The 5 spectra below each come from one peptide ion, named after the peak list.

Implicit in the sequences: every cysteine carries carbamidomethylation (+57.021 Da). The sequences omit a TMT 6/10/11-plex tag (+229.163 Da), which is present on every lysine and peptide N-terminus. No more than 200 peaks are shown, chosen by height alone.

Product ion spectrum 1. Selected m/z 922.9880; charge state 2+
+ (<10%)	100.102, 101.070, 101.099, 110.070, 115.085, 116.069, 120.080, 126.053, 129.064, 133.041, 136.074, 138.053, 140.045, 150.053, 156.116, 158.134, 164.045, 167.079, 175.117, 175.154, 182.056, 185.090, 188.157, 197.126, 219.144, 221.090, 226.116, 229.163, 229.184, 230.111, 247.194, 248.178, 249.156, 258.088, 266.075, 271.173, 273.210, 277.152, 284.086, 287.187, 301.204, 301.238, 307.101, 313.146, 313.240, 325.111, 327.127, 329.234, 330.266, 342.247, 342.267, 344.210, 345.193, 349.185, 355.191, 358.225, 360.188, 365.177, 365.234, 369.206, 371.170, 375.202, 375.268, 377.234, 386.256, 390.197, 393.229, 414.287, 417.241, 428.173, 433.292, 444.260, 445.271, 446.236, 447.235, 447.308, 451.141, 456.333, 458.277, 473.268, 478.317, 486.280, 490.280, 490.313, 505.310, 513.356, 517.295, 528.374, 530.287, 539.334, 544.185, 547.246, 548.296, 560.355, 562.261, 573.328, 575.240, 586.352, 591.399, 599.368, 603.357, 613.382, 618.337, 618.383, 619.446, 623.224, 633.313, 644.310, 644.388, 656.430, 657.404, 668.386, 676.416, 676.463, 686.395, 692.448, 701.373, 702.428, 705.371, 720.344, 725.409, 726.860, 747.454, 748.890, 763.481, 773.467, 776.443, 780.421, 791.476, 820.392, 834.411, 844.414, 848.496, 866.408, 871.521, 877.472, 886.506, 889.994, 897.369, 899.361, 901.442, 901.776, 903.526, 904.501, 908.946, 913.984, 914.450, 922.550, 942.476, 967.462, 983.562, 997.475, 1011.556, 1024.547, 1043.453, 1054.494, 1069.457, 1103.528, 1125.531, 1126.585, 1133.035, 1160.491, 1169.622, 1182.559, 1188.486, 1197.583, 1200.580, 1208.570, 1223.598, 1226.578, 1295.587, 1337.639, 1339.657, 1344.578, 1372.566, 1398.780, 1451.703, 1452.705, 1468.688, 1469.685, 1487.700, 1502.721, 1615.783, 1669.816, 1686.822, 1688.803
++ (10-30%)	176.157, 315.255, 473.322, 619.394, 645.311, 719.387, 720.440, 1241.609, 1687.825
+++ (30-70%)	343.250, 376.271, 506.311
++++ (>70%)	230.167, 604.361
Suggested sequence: LYITAGYDDPMK - 0.99
Modified residues: only the fixed ones
Formula: C79[13C]8H135N15[15N]2O24S
Theoretical neutral mass: 1843.9796 Da
Error: -9.8 ppm
Bonds covered: 10 of 11
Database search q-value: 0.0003
Source protein: Heme-binding protein 1 (NEMVEDRAFT_v1g114661, A7SDW1)
Location: 149-160
Taxon: Nematostella vectensis
Residues the ladder does not order: P10-M11
Labelled peaks: 376.27 y1 +K, 604.36 y3 +PM, 719.39 y4 +D, 834.41 y5 +D, 997.48 y6 +Y, 1054.49 y7 +G, 1125.53 y8 +A, 1226.58 y9 +T, 1339.66 y10 +I, 1502.72 y11 +Y, 343.25 b1 +L, 506.31 b2 +Y, 619.39 b3 +I, 720.44 b4 +T, 791.48 b5 +A, 848.50 b6 +G, 1011.56 b7 +Y, 1126.59 b8 +D, 1241.61 b9 +D, 490.28 y2-NH3, 586.35 y3-H2O, 701.37 y4-H2O, 1208.57 y9-H2O, 702.43 b4-H2O, 773.47 b5-H2O, 1223.60 b9-H2O, 315.26 a1, 478.32 a2, 591.40 a3, 692.45 a4, 763.48 a5, 983.56 a7, 913.98 prec-H2O^2+, 101.07 int(AG-CO), 129.06 int(AG), 221.09 int(GY), 230.11 int(TAG), 249.16 int(YI-CO), 277.15 int(YI), 451.14 int(GYDD), 136.07 imm Y, 230.17 intact tag

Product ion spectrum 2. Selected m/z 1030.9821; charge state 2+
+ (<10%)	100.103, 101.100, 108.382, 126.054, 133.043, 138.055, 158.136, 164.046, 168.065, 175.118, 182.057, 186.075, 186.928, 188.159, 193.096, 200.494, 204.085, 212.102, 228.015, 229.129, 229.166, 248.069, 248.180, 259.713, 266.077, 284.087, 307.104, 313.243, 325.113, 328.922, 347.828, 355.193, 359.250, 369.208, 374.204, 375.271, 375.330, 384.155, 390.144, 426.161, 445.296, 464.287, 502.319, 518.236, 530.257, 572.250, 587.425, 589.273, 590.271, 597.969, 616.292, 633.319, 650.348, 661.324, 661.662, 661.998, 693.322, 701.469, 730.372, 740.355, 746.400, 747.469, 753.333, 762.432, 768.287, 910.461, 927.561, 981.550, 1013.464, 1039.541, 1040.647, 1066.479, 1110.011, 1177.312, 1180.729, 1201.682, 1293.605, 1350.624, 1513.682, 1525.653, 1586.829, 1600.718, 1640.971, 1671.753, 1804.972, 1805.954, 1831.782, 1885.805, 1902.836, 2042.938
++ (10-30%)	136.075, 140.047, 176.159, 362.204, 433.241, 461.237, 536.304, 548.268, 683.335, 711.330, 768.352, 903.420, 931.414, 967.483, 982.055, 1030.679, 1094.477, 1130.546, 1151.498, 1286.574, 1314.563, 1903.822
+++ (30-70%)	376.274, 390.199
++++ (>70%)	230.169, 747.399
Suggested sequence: CASYGYYGYPNCK - 0.99
Modified residues: only the fixed ones
Formula: C87[13C]8H135N19[15N]2O26S2
Theoretical neutral mass: 2059.9538 Da
Error: -2.0 ppm
Bonds covered: 12 of 12
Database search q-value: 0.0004
Source protein: Laminin EGF-like domain-containing protein (NEMVEDRAFT_v1g109158, A7S8P3)
Location: 79-91
Taxon: Nematostella vectensis
Residues the ladder does not order: none
Labelled peaks: 376.27 y1 +K, 536.30 y2 +C, 650.35 y3 +N, 747.40 y4 +P, 910.46 y5 +Y, 967.48 y6 +G, 1130.55 y7 +Y, 1293.61 y8 +Y, 1350.62 y9 +G, 1513.68 y10 +Y, 1600.72 y11 +S, 1671.75 y12 +A, 390.20 b1 +C, 461.24 b2 +A, 548.27 b3 +S, 711.33 b4 +Y, 768.35 b5 +G, 931.41 b6 +Y, 1094.48 b7 +Y, 1151.50 b8 +G, 1314.56 b9 +Y, 1525.65 b11 +PN, 359.25 y1-NH3, 633.32 y3-NH3, 730.37 y4-NH3, 530.26 b3-H2O, 693.32 b4-H2O, 362.20 a1, 433.24 a2, 683.34 a4, 740.36 a5, 903.42 a6, 1066.48 a7, 1286.57 a9, 212.10 int(PN), 384.16 int(YGY), 133.04 imm C(cam), 136.08 imm Y, 230.17 intact tag

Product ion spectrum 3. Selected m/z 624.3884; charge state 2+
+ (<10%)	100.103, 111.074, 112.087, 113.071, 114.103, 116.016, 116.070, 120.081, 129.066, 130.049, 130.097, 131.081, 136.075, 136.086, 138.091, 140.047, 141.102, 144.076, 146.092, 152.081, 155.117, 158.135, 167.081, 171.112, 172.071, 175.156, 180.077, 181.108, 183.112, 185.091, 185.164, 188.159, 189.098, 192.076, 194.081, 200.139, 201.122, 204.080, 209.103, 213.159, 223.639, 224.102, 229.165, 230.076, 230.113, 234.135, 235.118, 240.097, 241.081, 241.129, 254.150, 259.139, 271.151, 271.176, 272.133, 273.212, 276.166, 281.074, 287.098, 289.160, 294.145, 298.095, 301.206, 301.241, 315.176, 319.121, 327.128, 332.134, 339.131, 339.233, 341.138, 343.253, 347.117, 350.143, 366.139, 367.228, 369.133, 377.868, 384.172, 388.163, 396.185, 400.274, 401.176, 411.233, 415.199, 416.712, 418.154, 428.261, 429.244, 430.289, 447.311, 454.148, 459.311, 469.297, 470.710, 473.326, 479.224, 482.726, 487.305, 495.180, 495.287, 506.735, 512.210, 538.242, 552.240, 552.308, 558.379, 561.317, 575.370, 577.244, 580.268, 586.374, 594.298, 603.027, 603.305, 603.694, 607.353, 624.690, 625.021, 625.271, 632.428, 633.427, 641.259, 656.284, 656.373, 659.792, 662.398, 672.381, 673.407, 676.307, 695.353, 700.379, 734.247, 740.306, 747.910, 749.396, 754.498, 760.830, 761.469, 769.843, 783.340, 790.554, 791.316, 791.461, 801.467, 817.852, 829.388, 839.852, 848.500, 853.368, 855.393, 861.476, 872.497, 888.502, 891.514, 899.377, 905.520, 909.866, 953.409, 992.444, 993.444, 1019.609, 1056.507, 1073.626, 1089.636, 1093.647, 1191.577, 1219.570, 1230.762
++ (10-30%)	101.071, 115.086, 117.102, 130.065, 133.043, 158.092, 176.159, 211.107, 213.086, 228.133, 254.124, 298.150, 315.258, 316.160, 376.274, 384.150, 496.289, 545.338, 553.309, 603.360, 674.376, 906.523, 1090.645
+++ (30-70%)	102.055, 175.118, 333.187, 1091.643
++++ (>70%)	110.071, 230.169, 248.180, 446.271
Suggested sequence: IGSVSQAK - 0.90
Modified residues: only the fixed ones
Formula: C49[13C]8H100N12[15N]2O16
Theoretical neutral mass: 1246.7651 Da
Error: -2.3 ppm
Bonds covered: 7 of 7
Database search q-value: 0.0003
Source protein: CARD domain-containing protein (NEMVEDRAFT_v1g160179, A7RLM8)
Location: 177-184
Taxon: Nematostella vectensis
Residues the ladder does not order: none
Labelled peaks: 376.27 y1 +K, 447.31 y2 +A, 575.37 y3 +Q, 662.40 y4 +S, 761.47 y5 +V, 848.50 y6 +S, 905.52 y7 +G, 343.25 b1 +I, 400.27 b2 +G, 487.31 b3 +S, 586.37 b4 +V, 673.41 b5 +S, 801.47 b6 +Q, 872.50 b7 +A, 430.29 y2-NH3, 888.50 y7-NH3, 469.30 b3-H2O, 315.26 a1, 459.31 a3, 558.38 a4, 101.07 imm Q, 230.17 intact tag

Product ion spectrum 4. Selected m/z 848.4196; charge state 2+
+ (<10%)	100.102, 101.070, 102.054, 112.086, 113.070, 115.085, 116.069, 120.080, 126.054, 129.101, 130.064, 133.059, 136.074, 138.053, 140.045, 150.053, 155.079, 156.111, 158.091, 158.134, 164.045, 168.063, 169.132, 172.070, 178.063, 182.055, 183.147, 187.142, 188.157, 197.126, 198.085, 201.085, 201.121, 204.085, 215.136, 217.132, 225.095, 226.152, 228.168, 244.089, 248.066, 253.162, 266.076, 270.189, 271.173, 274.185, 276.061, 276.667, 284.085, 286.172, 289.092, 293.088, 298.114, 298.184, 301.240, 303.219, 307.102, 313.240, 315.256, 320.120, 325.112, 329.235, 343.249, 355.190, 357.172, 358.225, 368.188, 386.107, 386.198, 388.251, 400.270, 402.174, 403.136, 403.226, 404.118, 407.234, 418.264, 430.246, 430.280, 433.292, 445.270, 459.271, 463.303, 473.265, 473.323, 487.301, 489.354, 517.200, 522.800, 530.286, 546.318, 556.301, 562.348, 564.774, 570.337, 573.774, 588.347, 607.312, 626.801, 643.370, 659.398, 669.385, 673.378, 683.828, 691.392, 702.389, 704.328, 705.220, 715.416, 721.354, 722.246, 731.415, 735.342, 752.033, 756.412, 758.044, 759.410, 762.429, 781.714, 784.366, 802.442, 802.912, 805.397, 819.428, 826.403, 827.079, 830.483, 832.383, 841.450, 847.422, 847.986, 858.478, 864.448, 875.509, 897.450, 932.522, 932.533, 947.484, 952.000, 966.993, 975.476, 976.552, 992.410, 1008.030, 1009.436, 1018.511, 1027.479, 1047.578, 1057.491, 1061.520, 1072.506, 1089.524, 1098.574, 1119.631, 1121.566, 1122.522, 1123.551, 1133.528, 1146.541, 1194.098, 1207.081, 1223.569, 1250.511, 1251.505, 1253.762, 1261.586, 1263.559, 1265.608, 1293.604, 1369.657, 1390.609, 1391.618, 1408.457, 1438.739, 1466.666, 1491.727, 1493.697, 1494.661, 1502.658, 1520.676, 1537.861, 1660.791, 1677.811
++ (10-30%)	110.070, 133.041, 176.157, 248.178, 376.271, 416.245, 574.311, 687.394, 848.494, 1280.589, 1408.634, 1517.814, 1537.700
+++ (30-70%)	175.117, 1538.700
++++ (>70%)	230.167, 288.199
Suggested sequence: WGTICQNGFDLR - 0.99
Modified residues: only the fixed ones
Formula: C72[13C]4H115N20[15N]O21S
Theoretical neutral mass: 1694.8402 Da
Error: -9.1 ppm
Bonds covered: 10 of 11
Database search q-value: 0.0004
Source protein: SRCR domain-containing protein (NEMVEDRAFT_v1g85477, A7RL18)
Location: 135-146
Taxon: Nematostella vectensis
Residues the ladder does not order: C5-Q6
Labelled peaks: 175.12 y1 +R, 288.20 y2 +L, 403.23 y3 +D, 607.31 y5 +GF, 721.35 y6 +N, 1009.44 y8 +CQ, 1122.52 y9 +I, 1223.57 y10 +T, 1280.59 y11 +G, 416.25 b1 +W, 473.27 b2 +G, 574.31 b3 +T, 687.39 b4 +I, 975.48 b6 +CQ, 1089.52 b7 +N, 1146.54 b8 +G, 1293.60 b9 +F, 1408.63 b10 +D, 158.09 y1-NH3, 270.19 y2-H2O, 271.17 y2-NH3, 386.20 y3-NH3, 704.33 y6-NH3, 832.38 y7-NH3, 992.41 y8-NH3, 1263.56 y11-NH3, 556.30 b3-H2O, 669.39 b4-H2O, 1391.62 b10-NH3, 388.25 a1, 445.27 a2, 546.32 a3, 659.40 a4, 947.48 a6, 1061.52 a7, 1265.61 a9, 172.07 int(NG), 187.14 int(TI-CO), 197.13 int(TI-H2O), 215.14 int(TI), 289.09 int(CQ), 320.12 int(GFD), 402.17 int(ICQ), 403.14 int(CQN), 101.07 imm Q, 112.09 imm R-NH3, 120.08 imm F, 133.04 imm C(cam), 230.17 intact tag

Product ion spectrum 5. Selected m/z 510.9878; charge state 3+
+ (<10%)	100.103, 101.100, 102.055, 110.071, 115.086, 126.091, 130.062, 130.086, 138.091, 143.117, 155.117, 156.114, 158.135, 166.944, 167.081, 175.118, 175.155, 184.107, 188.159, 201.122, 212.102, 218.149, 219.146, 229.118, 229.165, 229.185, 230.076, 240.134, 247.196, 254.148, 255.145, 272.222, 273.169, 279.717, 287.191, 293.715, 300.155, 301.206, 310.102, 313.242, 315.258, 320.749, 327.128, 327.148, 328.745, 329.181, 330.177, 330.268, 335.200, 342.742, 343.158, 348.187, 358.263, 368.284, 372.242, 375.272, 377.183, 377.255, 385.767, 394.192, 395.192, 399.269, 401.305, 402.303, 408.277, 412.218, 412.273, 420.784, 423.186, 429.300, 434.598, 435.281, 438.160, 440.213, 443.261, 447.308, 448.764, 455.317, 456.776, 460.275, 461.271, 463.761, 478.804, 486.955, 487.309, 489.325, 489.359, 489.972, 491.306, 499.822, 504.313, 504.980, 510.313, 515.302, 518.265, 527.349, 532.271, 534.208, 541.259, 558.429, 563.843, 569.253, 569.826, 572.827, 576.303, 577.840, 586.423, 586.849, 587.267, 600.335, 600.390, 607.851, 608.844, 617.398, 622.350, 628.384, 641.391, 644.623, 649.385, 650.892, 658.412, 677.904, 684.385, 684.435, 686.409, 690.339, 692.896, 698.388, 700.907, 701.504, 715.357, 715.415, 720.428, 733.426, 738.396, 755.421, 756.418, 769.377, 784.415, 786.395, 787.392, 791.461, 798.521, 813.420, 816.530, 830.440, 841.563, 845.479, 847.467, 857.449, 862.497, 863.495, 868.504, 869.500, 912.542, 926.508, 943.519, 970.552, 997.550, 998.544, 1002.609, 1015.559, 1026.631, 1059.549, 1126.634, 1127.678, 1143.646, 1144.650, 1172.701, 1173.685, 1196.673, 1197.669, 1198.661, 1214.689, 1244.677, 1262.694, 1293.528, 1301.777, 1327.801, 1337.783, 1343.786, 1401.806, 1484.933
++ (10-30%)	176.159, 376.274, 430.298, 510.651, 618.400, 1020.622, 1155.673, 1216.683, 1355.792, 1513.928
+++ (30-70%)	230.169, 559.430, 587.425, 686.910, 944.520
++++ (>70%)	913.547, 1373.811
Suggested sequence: KPNDLEK - 0.99
Modified residues: only the fixed ones
Formula: C60[13C]12H122N13[15N]3O19
Theoretical neutral mass: 1529.9386 Da
Error: +2.0 ppm
Bonds covered: 6 of 6
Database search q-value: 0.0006
Residues the ladder does not order: none
Labelled peaks: 376.27 y1 +K, 618.40 y3 +LE, 733.43 y4 +D, 847.47 y5 +N, 944.52 y6 +P, 587.43 b1 +K, 342.74 b2^2+ +P, 798.52 b3 +N, 913.55 b4 +D, 1026.63 b5 +L, 1155.67 b6 +E, 358.26 y1-H2O, 487.31 y2-H2O, 600.39 y3-H2O, 715.42 y4-H2O, 830.44 y5-NH3, 926.51 y6-H2O, 463.76 y6-H2O^2+, 448.76 b4-NH3^2+, 569.83 b6-NH3^2+, 559.43 a1, 1127.68 a6, 504.98 prec-H2O^3+, 327.13 int(PND), 343.16 int(NDL), 440.21 int(PNDL), 569.25 int(PNDLE), 102.06 imm E, 230.17 intact tag

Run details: The sample comes from Nematostella vectensis. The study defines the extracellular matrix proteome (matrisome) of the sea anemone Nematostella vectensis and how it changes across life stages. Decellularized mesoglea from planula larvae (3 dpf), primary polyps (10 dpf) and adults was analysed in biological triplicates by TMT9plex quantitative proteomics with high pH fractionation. Digestion: trypsin. MS/MS acquired on Q Exactive.